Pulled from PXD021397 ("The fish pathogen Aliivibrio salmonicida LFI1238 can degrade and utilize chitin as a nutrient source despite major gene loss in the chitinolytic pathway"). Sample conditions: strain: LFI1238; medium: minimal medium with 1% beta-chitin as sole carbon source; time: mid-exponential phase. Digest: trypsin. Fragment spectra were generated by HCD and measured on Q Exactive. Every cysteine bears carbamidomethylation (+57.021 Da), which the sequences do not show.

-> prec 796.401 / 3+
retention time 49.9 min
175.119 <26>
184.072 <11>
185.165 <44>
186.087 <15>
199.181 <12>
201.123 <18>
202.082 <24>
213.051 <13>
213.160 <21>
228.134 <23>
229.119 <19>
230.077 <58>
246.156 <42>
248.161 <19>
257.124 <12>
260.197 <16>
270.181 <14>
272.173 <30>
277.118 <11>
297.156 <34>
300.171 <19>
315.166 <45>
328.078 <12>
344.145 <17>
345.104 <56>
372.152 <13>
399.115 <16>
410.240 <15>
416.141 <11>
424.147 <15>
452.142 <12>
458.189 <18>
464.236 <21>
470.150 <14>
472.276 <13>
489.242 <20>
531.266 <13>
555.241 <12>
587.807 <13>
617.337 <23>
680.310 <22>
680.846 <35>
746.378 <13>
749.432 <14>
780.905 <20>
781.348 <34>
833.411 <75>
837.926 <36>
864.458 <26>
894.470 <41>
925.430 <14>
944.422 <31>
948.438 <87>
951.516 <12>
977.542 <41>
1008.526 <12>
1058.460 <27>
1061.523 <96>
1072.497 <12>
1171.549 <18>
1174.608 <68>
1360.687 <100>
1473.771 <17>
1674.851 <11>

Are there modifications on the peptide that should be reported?
None.

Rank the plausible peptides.
AANDDLLNSIWLLDSEKNEAR
Posterior probability: 0.99

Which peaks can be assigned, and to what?
ion	m/z
y1	175.119
y2	246.156
y4	489.242
y5	617.337
y6	746.378
y7	833.411
y8	948.438
y9	1061.523
y9^2+	531.266
y10	1174.608
y10^2+	587.807
y11	1360.687
y11^2+	680.846
y12	1473.771
y13^2+	780.905
y14	1674.851
y14^2+	837.926
y15^2+	894.470
y17^2+	1008.526
b3	257.124
b4	372.152
b5-NH3	470.150
int. NS-H2O	184.072
int. AN	186.087
int. SI	201.123
int. NS	202.082
int. LN	228.134
int. DL	229.119
int. ND	230.077
int. LNS-H2O	297.156
int. IW	300.171
int. LNS	315.166
int. DDL	344.145
int. NDD	345.104
int. ANDD	416.141
int. NDDL	458.189
Apparently also in the isolation window: IVGYFETDFM(ox)LNYTTDSETK, 3+, precursor 797.36. Ions: b2 213.160, y2 248.161, b3 270.181, y4 464.236, y6 680.310, b8 925.430, y8 944.422, y9 1058.460, b9 1072.497, y10 1171.549